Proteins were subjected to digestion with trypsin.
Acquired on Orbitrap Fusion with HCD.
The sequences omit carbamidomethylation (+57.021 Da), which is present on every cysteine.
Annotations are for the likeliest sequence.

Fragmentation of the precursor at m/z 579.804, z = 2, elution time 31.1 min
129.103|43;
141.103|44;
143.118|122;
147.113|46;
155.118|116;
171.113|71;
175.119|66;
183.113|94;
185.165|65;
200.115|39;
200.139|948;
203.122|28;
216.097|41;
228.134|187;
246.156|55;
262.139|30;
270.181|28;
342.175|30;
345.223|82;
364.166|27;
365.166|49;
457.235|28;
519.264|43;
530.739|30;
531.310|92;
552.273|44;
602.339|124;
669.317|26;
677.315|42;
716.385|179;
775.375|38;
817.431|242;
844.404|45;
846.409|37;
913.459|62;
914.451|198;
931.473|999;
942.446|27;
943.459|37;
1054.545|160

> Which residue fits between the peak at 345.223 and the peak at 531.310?
Delta = 186.087; match: tryptophan (W) (residue mass 186.079).

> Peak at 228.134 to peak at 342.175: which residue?
gap=114.041; residue=asparagine (N); residue mass=114.043

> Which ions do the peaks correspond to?
y1 at 175.119; y2 at 246.156; y3 at 345.223; y4 at 531.310; y5 at 602.339; y6 at 716.385; y7 at 817.431; y8 at 931.473; b2 at 228.134; b3 at 342.175; b8 at 913.459; y8-NH3 at 914.451; y8-H2O 2+ at 457.235; a2 at 200.139; int(VA-CO) at 143.118; int(VA) at 171.113; int(NT) at 216.097

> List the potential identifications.
NINTNAWVAR, 99%

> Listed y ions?
y1, y2, y3, y4, y5, y6, y7 and y8.

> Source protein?
Lysophospholipid acyltransferase 5 (Lpcat3, Q5FVN0), residues 338 to 347.